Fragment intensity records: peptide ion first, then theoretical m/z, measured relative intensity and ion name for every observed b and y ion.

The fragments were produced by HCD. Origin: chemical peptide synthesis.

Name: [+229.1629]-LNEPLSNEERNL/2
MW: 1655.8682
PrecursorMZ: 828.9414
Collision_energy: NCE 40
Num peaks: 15
343.254 65 b1
402.246 32 y3
457.297 59 b2
531.289 40 y4
586.340 100 b3
683.393 21 b4
706.373 18 b10(2+)
796.477 29 b5
861.406 15 y7
883.509 18 b6
997.552 14 b7
1071.543 72 y9
1126.594 8 b8
1200.585 11 y10
1314.628 29 y11

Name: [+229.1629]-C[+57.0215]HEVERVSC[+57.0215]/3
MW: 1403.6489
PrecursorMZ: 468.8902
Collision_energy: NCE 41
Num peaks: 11
179.048 34 y1
264.134 44 b2(2+)
266.081 18 y2
328.655 47 b3(2+)
390.201 100 b1
521.250 25 y4
527.260 60 b2
650.293 34 y5
656.302 12 b3
749.361 54 y6
878.404 16 y7

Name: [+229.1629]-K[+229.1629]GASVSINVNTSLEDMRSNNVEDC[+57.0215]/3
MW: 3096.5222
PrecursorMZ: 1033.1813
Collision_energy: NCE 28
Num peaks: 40
179.048 32 y1
294.075 32 y2
294.218 2 b1(2+)
358.247 4 b3(2+)
401.763 5 b4(2+)
423.118 17 y3
451.297 20 b5(2+)
494.813 30 b6(2+)
522.186 4 y4
551.355 35 b7(2+)
587.428 4 b1
608.377 100 b8(2+)
657.911 97 b9(2+)
714.932 63 b10(2+)
765.456 48 b11(2+)
808.972 30 b12(2+)
835.343 2 y14(2+)
865.514 12 b13(2+)
901.587 6 b5
930.036 17 b14(2+)
987.549 35 b15(2+)
993.405 8 y8
1053.069 6 b16(2+)
1101.703 9 b7
1124.446 22 y9
1131.120 8 b17(2+)
1215.746 9 b8
1231.657 7 b19(2+)
1239.473 12 y10
1288.679 9 b20(2+)
1314.815 7 b9
1338.213 17 b21(2+)
1368.516 16 y11
1402.734 13 b22(2+)
1428.858 3 b10
1460.248 7 b23(2+)
1481.599 7 y12
1568.632 10 y13
1669.679 3 y14
1783.722 5 y15

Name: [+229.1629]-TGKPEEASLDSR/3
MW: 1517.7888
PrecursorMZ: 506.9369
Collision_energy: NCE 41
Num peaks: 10
175.119 25 y1
262.151 100 y2
377.178 10 y3
490.262 6 y4
516.334 54 b3
577.294 20 y5
648.331 29 y6
777.374 27 y7
906.416 23 y8
1003.469 7 y9

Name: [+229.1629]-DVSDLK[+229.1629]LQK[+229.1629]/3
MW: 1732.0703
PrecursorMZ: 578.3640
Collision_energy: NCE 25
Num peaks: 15
345.197 8 b1
376.276 6 y1
444.266 3 b2
487.842 3 y4(2+)
504.334 5 y2
544.384 100 y5(2+)
558.837 11 b6(2+)
601.897 2 y6(2+)
615.379 8 b7(2+)
617.418 5 y3
645.413 5 y7(2+)
646.325 46 b4
679.408 5 b8(2+)
694.948 9 y8(2+)
759.409 1 b5

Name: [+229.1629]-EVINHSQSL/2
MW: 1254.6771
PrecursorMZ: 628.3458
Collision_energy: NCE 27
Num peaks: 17
110.071 3 immonium H
132.102 2 y1
219.134 3 y2
347.193 13 y3
359.213 3 b1
411.737 21 b5(2+)
434.225 10 y4
455.253 38 b6(2+)
458.281 4 b2
519.282 100 b7(2+)
562.799 76 b8(2+)
571.283 9 y5
571.365 7 b3
685.408 20 b4
798.410 2 y7
822.467 26 b5
909.499 19 b6

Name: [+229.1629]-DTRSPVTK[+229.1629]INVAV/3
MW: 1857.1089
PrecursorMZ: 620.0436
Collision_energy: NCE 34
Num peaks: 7
118.086 8 y1
189.123 17 y2
301.677 33 b3(2+)
345.197 100 b1
515.319 17 y5
757.467 67 y12(2+)
785.969 25 b10(2+)

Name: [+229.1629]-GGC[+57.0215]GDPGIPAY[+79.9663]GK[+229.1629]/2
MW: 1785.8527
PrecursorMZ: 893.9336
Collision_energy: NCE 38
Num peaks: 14
287.192 4 b1
344.213 3 b2
376.276 8 y1
433.297 9 y2
504.244 4 b3
561.265 4 b4
676.292 100 b5
747.364 2 y4
830.366 15 b7
844.417 49 y5
943.451 20 b8
957.501 3 y6
1014.522 2 y7
1111.575 25 y8

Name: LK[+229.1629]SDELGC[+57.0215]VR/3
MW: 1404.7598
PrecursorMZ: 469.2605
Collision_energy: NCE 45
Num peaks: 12
175.119 95 y1
274.187 19 y2
434.218 12 y3
471.349 32 b2
491.239 100 y4
558.381 5 b3
604.324 48 y5
673.408 25 b4
733.366 20 y6
802.451 4 b5
848.393 5 y7
935.425 5 y8

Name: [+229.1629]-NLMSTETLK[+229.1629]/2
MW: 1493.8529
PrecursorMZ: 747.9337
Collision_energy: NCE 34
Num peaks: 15
344.213 100 b1
376.276 97 y1
457.297 99 b2
489.360 26 y2
588.338 63 b3
590.407 47 y3
675.370 35 b4
776.417 17 b5
820.498 30 y5
905.460 38 b6
907.530 81 y6
1006.508 39 b7
1038.570 50 y7
1119.592 19 b8
1151.654 28 y8